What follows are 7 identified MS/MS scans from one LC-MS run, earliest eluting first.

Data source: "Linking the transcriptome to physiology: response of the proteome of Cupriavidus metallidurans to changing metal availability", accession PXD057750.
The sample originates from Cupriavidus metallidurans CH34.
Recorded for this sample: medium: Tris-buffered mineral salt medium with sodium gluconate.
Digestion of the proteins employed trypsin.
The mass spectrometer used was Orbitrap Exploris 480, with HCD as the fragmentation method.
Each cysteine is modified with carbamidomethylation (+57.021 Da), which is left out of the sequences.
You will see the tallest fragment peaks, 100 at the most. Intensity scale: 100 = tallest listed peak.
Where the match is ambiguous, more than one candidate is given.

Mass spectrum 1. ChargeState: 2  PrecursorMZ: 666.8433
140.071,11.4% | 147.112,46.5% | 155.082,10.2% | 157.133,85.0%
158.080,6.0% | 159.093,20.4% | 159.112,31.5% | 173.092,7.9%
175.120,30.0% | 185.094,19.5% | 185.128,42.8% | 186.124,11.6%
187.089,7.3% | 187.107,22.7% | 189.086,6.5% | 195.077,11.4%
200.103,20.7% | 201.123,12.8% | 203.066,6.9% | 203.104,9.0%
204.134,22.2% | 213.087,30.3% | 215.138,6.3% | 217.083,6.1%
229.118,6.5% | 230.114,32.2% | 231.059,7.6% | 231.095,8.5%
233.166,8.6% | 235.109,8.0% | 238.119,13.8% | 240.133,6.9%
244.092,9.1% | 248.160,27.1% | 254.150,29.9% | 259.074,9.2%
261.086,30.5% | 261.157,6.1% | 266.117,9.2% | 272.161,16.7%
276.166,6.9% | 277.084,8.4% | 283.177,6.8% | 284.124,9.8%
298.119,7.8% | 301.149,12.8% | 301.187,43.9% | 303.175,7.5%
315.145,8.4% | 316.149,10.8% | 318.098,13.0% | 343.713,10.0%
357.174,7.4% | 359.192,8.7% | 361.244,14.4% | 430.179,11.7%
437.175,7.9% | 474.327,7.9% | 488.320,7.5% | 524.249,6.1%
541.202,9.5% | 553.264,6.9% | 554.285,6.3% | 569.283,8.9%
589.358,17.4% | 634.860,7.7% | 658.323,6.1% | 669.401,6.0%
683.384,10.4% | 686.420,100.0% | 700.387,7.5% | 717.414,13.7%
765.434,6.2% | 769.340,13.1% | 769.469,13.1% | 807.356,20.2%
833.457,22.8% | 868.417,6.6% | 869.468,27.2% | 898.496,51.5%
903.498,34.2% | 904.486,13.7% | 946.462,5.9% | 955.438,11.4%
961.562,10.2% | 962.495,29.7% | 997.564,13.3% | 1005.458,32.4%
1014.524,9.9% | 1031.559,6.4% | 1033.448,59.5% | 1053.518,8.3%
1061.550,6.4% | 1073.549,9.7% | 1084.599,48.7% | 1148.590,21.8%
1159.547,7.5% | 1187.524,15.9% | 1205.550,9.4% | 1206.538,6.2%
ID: ETAQWQDIITK (99%)
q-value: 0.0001
Protein: Extra-cytoplasmic solute receptor (bug, Q1LBX6)
Order not fixed by the main ion series: E1-T2
Peak identities: {"y1+": 147.112, "imm(W)": 159.093, "a2+": 203.104, "b2-H2O+": 213.087, "b2+": 231.095, "y2+": 248.160, "b3-H2O+": 284.124, "y3+": 361.244, "y4+": 474.327, "y5+": 589.358, "precursor-NH3++": 658.323, "y6-NH3+": 700.387, "y6+": 717.414, "y7+": 903.498, "y8-NH3+": 1014.524, "y8+": 1031.559, "y9-H2O+": 1084.599}
Probably co-isolated: AISVEM[Oxidation]PTTLVR, charge 2, m/z 666.86; its peaks: y1+ 175.120, b2+ 185.128, b3+ 272.161, y4+ 488.320, y6+ 686.420, y7+ 833.457, y8+ 962.495, y10+ 1148.590

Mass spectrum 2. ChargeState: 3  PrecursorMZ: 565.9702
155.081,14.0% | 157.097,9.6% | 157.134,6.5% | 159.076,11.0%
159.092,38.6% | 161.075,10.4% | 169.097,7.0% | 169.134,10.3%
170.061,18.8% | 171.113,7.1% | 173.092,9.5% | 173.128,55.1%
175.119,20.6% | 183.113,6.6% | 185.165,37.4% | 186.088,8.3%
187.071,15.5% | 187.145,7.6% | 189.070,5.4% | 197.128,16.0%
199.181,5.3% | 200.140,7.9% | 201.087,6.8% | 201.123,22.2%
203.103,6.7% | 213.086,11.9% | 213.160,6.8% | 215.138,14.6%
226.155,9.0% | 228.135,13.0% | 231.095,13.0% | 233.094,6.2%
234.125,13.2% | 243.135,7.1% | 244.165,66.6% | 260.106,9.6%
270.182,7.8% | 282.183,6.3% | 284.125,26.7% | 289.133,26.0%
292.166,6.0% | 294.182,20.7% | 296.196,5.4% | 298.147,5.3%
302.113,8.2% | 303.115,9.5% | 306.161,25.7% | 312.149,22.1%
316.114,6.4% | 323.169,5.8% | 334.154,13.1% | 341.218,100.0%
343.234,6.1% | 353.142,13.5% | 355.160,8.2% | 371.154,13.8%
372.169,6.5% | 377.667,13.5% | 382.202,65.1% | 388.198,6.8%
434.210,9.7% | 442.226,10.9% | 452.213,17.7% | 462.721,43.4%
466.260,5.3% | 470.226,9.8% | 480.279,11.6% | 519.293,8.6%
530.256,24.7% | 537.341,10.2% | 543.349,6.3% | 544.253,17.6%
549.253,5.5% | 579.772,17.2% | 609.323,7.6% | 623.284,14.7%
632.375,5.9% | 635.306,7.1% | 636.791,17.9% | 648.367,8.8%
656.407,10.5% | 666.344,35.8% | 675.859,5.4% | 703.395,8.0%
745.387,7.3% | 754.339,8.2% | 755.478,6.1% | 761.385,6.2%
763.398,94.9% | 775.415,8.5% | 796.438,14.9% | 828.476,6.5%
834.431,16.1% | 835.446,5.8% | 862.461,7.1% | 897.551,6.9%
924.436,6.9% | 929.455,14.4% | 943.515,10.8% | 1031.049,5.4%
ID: YKNLLTEAPGESVFK (99%)
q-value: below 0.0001
Protein: Elongation factor P (efp, Q1LKN7)
Order not fixed by the main ion series: Y1-K2, N3-L4, T6-E7, F14-K15
Peak identities: {"y3++": 197.128, "int. PGE": 284.125, "b2+": 292.166, "y2+": 294.182, "int. NLL": 341.218, "int. EAPG": 355.160, "int. PGES": 371.154, "y7++": 382.202, "b3-H2O+": 388.198, "int. PGESV": 470.226, "y4+": 480.279, "b4+": 519.293, "y5+": 609.323, "b5+": 632.375, "y6+": 666.344, "y7-H2O+": 745.387, "y7+": 763.398, "y8+": 834.431, "b7+": 862.461}

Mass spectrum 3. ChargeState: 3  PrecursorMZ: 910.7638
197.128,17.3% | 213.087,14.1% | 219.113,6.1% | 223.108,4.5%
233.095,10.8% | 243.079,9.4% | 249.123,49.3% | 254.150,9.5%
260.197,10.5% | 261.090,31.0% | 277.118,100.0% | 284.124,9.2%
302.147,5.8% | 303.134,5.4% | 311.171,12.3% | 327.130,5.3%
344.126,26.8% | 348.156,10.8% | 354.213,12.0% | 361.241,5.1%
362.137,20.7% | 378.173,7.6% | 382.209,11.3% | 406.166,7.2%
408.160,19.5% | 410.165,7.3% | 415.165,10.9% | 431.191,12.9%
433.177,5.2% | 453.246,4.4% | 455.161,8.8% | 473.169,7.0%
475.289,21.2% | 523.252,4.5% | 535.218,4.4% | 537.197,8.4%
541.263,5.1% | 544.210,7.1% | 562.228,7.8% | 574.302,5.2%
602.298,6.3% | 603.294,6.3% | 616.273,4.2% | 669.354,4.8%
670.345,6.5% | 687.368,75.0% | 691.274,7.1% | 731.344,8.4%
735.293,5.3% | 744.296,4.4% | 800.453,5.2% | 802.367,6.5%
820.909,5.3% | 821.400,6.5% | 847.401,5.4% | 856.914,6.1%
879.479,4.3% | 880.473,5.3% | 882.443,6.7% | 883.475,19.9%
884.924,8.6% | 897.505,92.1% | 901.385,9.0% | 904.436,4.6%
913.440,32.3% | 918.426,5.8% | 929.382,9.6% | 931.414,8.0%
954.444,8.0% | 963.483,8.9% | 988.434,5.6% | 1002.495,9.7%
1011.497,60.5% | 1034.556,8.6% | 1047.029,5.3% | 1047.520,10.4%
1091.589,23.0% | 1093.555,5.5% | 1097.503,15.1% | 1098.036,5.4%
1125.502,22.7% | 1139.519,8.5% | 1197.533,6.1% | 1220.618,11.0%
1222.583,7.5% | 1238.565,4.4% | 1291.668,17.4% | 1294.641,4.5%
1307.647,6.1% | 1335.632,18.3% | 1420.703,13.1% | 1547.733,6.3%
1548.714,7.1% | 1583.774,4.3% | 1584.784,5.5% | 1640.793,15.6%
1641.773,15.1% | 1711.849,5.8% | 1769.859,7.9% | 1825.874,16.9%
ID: FEMETAPVGGAGYEAEGHPLPDNTLK (99%)
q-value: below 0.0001
Protein: 3-isopropylmalate dehydrogenase (leuB, Q1LKH7)
Order not fixed by the main ion series: F1-E2, P7-V8, P21-D22, L25-K26
Peak identities: {"int. PV": 197.128, "int. PD": 213.087, "int. EM-CO": 233.095, "int. EM-H2O": 243.079, "a2+": 249.123, "int. PVG": 254.150, "y2+": 260.197, "int. EM": 261.090, "b2+": 277.118, "int. PVGG": 311.171, "int. PDN": 327.130, "int. MET-H2O": 344.126, "y3+": 361.241, "int. MET": 362.137, "int. PVGGA": 382.209, "b3+": 408.160, "int. META": 433.177, "y4+": 475.289, "b4+": 537.197, "int. PDNTL": 541.263, "y11-NH3++": 602.298, "y6-H2O+": 669.354, "y6-NH3+": 670.345, "y6+": 687.368, "b6-H2O+": 691.274, "y7+": 800.453, "y15++": 820.909, "y16-H2O++": 847.401, "y8-NH3+": 880.473, "y17++": 884.924, "y8+": 897.505, "y18-H2O++": 904.436, "y18++": 913.440, "y20-H2O++": 1002.495, "y20++": 1011.497, "y9+": 1034.556, "y21++": 1047.029, "y10+": 1091.589, "y11+": 1220.618, "y12+": 1291.668, "y13+": 1420.703, "y14+": 1583.774, "y14+ isotope": 1584.784, "y15+": 1640.793, "y16+": 1711.849, "y18+": 1825.874}

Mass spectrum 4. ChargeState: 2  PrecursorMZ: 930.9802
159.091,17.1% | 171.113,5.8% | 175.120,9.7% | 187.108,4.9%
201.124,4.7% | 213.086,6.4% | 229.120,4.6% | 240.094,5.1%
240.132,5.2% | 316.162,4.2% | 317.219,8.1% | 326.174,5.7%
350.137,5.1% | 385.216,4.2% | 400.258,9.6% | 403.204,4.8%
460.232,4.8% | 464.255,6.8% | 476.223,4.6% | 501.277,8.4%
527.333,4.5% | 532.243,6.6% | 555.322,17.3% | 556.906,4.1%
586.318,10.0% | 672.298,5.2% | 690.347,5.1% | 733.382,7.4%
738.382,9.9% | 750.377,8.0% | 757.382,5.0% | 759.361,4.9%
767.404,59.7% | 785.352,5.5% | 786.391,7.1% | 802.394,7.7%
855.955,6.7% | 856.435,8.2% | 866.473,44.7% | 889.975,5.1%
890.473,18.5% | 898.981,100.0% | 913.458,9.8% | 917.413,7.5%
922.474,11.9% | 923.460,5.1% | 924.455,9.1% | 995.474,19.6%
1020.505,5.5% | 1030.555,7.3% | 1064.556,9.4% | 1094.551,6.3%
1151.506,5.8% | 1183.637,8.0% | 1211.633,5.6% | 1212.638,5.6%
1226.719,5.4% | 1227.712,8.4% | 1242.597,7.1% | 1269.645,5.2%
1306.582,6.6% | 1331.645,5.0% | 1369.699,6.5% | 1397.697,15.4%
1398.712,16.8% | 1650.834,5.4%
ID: RVEGLPDVPTFGEM[Oxidation]GLK (99%)
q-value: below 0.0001
Protein: Extra-cytoplasmic Solute Receptor protein (bug, Q1LR19)
Order not fixed by the main ion series: R1-E3, G4-L5, P6-D7, P9-T10, G12-E13, G15-K17
Peak identities: {"y3+": 317.219, "b3+": 385.216, "y4+": 464.255, "b5+": 555.322, "y6-CH4SO+": 586.318, "b13-H2O++": 690.347, "y7-CH4SO+": 733.382, "b7-NH3+": 750.377, "b7+": 767.404, "b8+": 866.473, "precursor-CH4SO++": 898.981, "precursor-NH3++": 922.474, "y9+": 995.474, "y10-CH4SO+": 1030.555, "b10+": 1064.556, "y10+": 1094.551, "a11+": 1183.637, "b11+": 1211.633, "b11+ isotope": 1212.638, "a13+": 1369.699, "b13+": 1397.697, "b13+ isotope": 1398.712, "b16-CH4SO+": 1650.834}

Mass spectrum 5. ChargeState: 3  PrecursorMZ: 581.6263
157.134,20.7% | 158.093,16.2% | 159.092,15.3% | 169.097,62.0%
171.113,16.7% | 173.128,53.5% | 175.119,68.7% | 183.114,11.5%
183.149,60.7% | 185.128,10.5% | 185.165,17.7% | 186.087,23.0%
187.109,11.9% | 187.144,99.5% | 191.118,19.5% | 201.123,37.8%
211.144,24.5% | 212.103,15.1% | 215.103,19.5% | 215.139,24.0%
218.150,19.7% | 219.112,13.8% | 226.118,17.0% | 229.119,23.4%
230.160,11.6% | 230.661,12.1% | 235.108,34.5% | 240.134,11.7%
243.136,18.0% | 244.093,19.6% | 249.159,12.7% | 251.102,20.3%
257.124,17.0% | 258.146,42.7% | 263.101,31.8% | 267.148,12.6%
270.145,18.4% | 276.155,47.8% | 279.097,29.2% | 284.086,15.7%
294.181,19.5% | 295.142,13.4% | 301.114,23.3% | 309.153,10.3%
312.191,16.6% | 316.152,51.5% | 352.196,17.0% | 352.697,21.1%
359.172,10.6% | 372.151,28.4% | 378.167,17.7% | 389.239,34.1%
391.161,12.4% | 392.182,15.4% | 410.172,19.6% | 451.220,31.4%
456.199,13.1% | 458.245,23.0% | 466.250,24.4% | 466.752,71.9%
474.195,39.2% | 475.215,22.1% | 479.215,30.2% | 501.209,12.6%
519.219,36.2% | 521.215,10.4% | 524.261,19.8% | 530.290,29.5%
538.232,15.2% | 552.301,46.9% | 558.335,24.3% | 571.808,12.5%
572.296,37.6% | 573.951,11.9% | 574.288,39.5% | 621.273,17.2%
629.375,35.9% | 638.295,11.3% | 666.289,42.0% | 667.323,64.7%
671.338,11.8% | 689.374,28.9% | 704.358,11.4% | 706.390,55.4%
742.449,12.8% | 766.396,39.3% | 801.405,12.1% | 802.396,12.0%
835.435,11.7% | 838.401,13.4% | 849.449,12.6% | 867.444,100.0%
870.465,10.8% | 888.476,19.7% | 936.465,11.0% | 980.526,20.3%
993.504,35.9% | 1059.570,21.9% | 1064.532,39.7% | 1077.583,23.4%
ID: AGQDFFPLTVDYIEK (99%)
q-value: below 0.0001
Protein: Polyribonucleotide nucleotidyltransferase (pnp, Q1LPW7)
Order not fixed by the main ion series: A1-Q3, E14-K15
Peak identities: {"b3+": 257.124, "y2-H2O+": 258.146, "y2+": 276.155, "int. PLT-H2O": 294.181, "int. GQD": 301.114, "int. PLT": 312.191, "int. TVD": 316.152, "b4+": 372.151, "int. VDY": 378.167, "y3+": 389.239, "int. QDF": 391.161, "int. DYI": 392.182, "int. DFF": 410.172, "int. TVDY": 479.215, "b5-H2O+": 501.209, "b5+": 519.219, "y9-H2O++": 530.290, "int. QDFF": 538.232, "y4+": 552.301, "a6+": 638.295, "b6+": 666.289, "y5+": 667.323, "y6+": 766.396, "y7+": 867.444, "y8+": 980.526, "y9-H2O+": 1059.570, "y9+": 1077.583}

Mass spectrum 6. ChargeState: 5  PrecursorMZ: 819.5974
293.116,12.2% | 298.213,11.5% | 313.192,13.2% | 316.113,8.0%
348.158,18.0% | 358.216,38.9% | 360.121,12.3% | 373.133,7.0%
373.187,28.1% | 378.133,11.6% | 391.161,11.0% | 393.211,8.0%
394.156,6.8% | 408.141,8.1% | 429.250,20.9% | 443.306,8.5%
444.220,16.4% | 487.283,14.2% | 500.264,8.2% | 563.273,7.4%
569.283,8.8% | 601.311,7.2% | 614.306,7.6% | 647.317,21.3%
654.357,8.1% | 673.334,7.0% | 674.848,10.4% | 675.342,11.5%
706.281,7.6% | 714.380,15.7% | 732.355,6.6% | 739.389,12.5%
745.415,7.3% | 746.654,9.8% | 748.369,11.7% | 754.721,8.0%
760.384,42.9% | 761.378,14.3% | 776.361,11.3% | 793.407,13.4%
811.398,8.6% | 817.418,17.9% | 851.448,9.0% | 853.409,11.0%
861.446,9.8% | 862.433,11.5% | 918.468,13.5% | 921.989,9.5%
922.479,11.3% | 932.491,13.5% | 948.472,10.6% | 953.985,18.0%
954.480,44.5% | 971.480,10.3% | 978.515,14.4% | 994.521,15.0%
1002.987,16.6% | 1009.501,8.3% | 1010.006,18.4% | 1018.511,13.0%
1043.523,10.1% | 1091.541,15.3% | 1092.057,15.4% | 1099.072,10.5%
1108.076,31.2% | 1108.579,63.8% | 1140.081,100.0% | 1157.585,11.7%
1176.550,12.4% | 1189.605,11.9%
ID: ILMLAGDFAEDYETM[Oxidation]VPFQALQM[Oxidation]VGHTVHAVCPDKK (90%)
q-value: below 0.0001
Protein: Intracellular protease/amidase/DJ-1/PfpI family (Rmet_0310, Q1LRN0)
Order not fixed by the main ion series: I1-M3, L4-D7, E10-D11, Y12-M15, F18-Q19, L21-V24, G25-V28, A30-V31, P33-K36
Peak identities: {"int. AED": 316.113, "int. TM[Oxidation]V": 348.158, "b3+": 358.216, "int. ETM[Oxidation]-H2O": 360.121, "int. PFQ": 373.187, "int. ETM[Oxidation]": 378.133, "int. AGDF": 391.161, "int. EDY": 408.141, "int. LMLA": 429.250, "int. PFQA": 444.220, "y4+": 487.283, "y10-NH3++": 569.283, "y5+": 647.317, "y12++": 674.848, "b7+": 714.380, "y20+++": 760.384, "y21+++": 793.407, "y7+": 817.418, "y15-NH3++": 853.409, "b8+": 861.446, "y16++": 918.468, "y17-CH4SO++": 921.989, "b9+": 932.491, "y17++": 953.985, "y8+": 954.480, "y18-NH3++": 1009.501, "y18-NH3++ isotope": 1010.006, "b10-H2O+": 1043.523, "y19++": 1091.541, "y20-CH4SO++": 1108.076, "y20-CH4SO++ isotope": 1108.579, "y20++": 1140.081, "b11+": 1176.550, "y21++": 1189.605}

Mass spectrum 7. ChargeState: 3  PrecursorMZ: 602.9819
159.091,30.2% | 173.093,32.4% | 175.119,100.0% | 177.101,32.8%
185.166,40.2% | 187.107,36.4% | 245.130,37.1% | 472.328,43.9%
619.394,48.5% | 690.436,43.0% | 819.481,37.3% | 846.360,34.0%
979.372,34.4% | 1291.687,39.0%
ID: GDVPFEETIEAFLALR (90%)
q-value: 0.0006
Protein: Oxidoreductase (2,5-didehydrogluconate reductase) (Rmet_3081, Q1LIS3)
Order not fixed by the main ion series: G1-F5, E6-I9, L13-L15
Peak identities: {"y1+": 175.119, "int. PF": 245.130, "y4+": 472.328, "y5+": 619.394, "y6+": 690.436, "y7+": 819.481, "y11+": 1291.687}